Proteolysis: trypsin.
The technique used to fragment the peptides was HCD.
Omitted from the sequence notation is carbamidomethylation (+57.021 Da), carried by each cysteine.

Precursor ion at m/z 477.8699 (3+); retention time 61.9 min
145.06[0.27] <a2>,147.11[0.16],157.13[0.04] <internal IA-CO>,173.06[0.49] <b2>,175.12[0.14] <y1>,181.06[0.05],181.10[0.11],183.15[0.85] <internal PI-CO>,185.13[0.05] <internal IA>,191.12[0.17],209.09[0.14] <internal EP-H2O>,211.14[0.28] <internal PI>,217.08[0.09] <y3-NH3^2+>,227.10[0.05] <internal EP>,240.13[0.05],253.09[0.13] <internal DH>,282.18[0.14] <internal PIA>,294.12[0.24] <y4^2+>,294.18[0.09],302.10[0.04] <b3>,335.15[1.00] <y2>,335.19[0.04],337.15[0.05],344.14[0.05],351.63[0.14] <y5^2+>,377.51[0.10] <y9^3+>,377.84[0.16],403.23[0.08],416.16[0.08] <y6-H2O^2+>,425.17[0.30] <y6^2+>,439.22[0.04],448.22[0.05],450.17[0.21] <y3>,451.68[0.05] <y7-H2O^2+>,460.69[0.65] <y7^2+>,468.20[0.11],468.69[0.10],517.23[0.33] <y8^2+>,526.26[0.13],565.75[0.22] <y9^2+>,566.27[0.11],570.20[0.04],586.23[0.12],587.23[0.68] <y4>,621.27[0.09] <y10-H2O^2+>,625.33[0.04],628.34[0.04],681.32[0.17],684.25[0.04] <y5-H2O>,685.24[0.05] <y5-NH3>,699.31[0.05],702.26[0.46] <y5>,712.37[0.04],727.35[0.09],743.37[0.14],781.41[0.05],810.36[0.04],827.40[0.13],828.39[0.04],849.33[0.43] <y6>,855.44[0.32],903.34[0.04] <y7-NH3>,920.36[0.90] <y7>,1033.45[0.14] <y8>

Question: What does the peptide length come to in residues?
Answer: Length: 12 residues.

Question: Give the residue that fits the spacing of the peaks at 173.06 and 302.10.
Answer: A gap of 129.04 fits glutamate (E), residue mass 129.04.

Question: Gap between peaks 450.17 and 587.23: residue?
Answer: The step is 137.06; histidine (H) has residue mass 137.06 and matches it.

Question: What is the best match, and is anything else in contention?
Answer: GDEPIAFDHDCR (0.99)